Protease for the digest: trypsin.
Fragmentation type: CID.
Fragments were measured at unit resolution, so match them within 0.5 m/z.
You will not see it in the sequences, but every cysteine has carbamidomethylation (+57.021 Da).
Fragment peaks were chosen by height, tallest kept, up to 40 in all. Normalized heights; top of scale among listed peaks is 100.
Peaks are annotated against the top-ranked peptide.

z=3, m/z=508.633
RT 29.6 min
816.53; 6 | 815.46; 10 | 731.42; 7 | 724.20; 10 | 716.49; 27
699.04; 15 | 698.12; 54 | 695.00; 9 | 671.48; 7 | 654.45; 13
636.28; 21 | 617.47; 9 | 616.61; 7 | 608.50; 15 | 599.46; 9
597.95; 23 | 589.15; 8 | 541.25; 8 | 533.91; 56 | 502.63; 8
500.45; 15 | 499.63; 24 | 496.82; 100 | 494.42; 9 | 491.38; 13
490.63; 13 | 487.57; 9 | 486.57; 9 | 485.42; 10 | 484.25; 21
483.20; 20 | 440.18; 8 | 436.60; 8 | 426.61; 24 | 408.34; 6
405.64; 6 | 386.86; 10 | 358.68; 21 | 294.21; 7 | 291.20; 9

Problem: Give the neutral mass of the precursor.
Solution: 1522.877 Da, i.e. (m/z − 1.00728) × 3.

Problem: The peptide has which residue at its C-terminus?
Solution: Lysine, i.e. K.

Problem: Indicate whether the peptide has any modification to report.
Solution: Yep: a heavy SILAC label on K7, a heavy SILAC label on K12 and a heavy SILAC label on K13.

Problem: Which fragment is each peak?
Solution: 291.20 is y2 +K[+8.0142]K[+8.0142] | 716.49 is y6 | 358.68 is y6^2 | 483.20 is y8^2 +LK[+8.0142] | 533.91 is y9^2 +T | 597.95 is y10^2 +Q | 654.45 is y11^2 +I | 698.12 is y12^2 +S | 617.47 is b11^2 | 440.18 is b4-18 | 541.25 is b5-18 | 608.50 is b11-18^2

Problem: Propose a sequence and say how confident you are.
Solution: ESIQTLK[+8.0142]PVNDK[+8.0142]K[+8.0142], probability 99%

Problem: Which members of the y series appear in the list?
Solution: y2, y6, y8, y9, y10, y11 and y12.

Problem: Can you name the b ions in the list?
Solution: b11.

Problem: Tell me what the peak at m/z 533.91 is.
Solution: m/z 533.91 = y9^2; the last 9 residues (TLKPVNDKK), charge 2+.